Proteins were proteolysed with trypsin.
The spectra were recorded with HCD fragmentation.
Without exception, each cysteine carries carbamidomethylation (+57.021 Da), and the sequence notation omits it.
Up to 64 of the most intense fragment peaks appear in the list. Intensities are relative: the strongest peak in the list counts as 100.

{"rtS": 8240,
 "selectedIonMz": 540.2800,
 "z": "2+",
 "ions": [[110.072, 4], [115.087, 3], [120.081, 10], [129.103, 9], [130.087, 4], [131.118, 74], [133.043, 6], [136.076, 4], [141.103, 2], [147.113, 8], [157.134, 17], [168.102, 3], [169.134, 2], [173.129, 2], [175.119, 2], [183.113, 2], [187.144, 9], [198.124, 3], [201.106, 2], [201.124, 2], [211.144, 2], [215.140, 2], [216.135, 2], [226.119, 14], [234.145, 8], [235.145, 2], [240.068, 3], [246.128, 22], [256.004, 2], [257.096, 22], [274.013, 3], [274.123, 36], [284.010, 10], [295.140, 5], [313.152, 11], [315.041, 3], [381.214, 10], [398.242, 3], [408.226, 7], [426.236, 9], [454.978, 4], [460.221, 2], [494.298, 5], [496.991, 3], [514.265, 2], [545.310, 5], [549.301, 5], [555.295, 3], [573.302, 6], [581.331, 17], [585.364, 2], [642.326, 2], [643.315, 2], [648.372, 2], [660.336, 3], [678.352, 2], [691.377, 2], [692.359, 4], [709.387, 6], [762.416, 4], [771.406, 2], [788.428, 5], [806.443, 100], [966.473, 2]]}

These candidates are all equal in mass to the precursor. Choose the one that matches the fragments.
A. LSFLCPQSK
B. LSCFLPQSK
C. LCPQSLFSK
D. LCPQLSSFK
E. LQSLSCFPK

Answer: C
Matched b and y ions per candidate: 4 for A, 4 for B, 9 for C, 7 for D and 2 for E.

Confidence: almost certain
Fragment matches: imm. F = 120.081 | y1-H2O+ = 129.103 | y1-NH3+ = 130.087 | imm. C(cam) = 133.043 | y1+ = 147.113 | internal SL-CO = 173.129 | internal SL-H2O = 183.113 | internal PQ-CO = 198.124 | internal SL = 201.124 | y2-H2O+ = 216.135 | internal PQ = 226.119 | y2+ = 234.145 | a2+ = 246.128 | b2+ = 274.123 | internal PQS-H2O = 295.140 | internal PQS = 313.152 | y3+ = 381.214 | internal PQSL = 426.236 | y4+ = 494.298 | internal PQSLF = 573.302 | y5+ = 581.331 | internal PQSLFS = 660.336 | y6-H2O+ = 691.377 | y6-NH3+ = 692.359 | y6+ = 709.387 | y7-H2O+ = 788.428 | y7+ = 806.443 | y8+ = 966.473